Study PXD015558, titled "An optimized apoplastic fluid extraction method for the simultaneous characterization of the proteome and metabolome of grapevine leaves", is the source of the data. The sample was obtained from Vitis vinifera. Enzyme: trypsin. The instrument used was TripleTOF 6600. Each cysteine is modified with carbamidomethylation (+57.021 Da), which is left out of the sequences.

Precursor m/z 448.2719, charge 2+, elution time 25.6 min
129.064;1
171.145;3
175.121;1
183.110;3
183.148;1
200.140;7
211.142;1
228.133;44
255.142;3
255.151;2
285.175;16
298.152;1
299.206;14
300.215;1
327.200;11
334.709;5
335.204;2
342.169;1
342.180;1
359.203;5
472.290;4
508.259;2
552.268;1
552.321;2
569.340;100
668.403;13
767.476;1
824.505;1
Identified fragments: 175.121 = y1, 359.203 = y3, 472.290 = y4, 569.340 = y5, 285.175 = y5++, 668.403 = y6, 334.709 = y6++, 767.476 = y7, 824.505 = y8, 129.064 = b2, 228.133 = b3, 327.200 = b4, 255.142 = y2-NH3, 342.180 = y3-NH3, 552.321 = y5-NH3, 200.140 = a3, 299.206 = a4, 183.148 = internal-PI-CO, 211.142 = internal-PI, 300.215 = a4 isotope
Best hit: AGVVPISPR
Conf.: 99%
Chemical formula: C40H70N12O11; Theoretical neutral mass: 894.5287 Da; Mass error: +0.6 ppm; Matched intensity: 94%; Bonds covered: 7 of 8; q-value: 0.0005